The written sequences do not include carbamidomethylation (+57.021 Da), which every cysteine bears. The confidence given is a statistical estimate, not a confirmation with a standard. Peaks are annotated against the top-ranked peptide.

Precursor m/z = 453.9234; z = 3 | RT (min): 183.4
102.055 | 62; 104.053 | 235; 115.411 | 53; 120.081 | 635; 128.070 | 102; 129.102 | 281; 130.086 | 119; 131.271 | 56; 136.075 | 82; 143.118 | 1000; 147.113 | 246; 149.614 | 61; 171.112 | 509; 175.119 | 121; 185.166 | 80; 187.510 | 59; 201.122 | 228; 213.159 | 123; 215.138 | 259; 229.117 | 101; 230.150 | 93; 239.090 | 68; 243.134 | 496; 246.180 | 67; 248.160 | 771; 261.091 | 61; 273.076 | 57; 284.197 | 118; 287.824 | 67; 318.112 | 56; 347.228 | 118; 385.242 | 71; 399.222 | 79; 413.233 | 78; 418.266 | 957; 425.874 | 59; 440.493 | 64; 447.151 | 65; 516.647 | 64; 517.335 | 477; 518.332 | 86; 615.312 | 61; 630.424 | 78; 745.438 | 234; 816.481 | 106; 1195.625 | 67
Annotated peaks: y1 +K at 147.113, y2 +T at 248.160, y3 +V at 347.228, y4 +A at 418.266, y5 +V at 517.335, y6 +L at 630.424, y7 +D at 745.438, y8 +A at 816.481, b2 +GI at 171.112, b3 +I at 284.197, b4 +E at 413.233, b6 +MA at 615.312, y1-H2O at 129.102, y1-NH3 at 130.086, y2-H2O at 230.150, y4-NH3++ at 201.122, b12-H2O at 1195.625, a2 at 143.118, a4 at 385.242, internal LV-CO at 185.166, internal LV at 213.159, internal IE-CO at 215.138, internal DL at 229.117, internal IE at 243.134, internal EM at 261.091, internal MAD at 318.112, internal ADLV at 399.222, internal EMAD at 447.151, Imm-E at 102.055, Imm-M at 104.053
Ranking: {"GIIEMADLVAVTK": "99%"}
Modifications: none | Calculated mass: 1358.7479 Da | Precursor mass error: +0.3 ppm | Share of listed intensity explained: 81% | Protein's organism: Homo sapiens | Precursor neutral mass: 1358.748 Da

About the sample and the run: The sample was sourced from Homo sapiens. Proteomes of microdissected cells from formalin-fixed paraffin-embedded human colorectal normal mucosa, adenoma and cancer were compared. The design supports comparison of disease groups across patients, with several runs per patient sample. Sample conditions: material: colorectal tissue, microdissected cells (FFPE); clinical group: adenoma. enzyme=trypsin. For these spectra the fragmentation method was HCD.